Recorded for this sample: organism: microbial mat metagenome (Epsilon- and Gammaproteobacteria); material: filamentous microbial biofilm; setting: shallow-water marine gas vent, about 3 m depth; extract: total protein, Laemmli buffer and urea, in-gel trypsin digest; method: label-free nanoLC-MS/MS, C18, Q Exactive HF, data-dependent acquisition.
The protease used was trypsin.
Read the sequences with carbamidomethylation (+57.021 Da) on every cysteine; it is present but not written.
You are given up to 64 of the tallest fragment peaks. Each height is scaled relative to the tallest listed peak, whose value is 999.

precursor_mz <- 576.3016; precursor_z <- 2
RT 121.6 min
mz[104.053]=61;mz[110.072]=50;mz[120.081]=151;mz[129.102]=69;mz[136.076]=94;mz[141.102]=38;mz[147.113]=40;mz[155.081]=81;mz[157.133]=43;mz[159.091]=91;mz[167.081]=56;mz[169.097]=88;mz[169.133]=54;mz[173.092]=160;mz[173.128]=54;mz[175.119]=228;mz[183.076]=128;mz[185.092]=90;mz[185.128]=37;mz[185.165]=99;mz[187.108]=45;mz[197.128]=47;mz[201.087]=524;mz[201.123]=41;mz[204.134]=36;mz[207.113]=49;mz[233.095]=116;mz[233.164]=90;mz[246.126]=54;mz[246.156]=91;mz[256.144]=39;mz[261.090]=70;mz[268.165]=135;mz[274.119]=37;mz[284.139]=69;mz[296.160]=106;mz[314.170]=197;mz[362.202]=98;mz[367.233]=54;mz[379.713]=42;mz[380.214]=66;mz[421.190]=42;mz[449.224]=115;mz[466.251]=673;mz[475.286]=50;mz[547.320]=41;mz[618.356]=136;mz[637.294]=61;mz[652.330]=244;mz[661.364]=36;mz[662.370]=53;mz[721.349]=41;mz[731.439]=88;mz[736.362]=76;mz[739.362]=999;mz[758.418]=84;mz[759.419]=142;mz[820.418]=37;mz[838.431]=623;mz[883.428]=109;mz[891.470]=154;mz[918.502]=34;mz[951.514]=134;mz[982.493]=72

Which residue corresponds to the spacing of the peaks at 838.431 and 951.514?
Measured gap 113.083 versus residue mass 113.084: a match to leucine or isoleucine (L/I).

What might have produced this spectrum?
EAIVSWPGHR, near certain

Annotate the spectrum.
739.362: y6; 466.251: y4; 838.431: y7; 201.087: b2; 652.330: y5; 175.119: y1; 314.170: b3; 173.092: a2; 951.514: y8; 183.076: b2-H2O; 449.224: y4-NH3; 296.160: b3-H2O; 159.091: imm. W; 169.097: int VS-H2O; 155.081: int PG; 284.139: int WP; 110.072: imm. H; 187.108: int VS; 157.133: int AI-CO; 721.349: y6-H2O; 256.144: int WP-CO; 274.119: int SW; 820.418: y7-H2O; 185.128: int AI

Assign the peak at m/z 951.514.
The identity of the m/z 951.514 peak is y8: the last 8 residues (IVSWPGHR), charge 1+.

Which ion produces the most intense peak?
The ion y6 accounts for m/z 739.362: the last 6 residues (SWPGHR), charge 1+.

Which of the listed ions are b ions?
b2 and b3.

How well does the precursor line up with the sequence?
Calculated m/z 576.3014 implies an error of +0.3 ppm.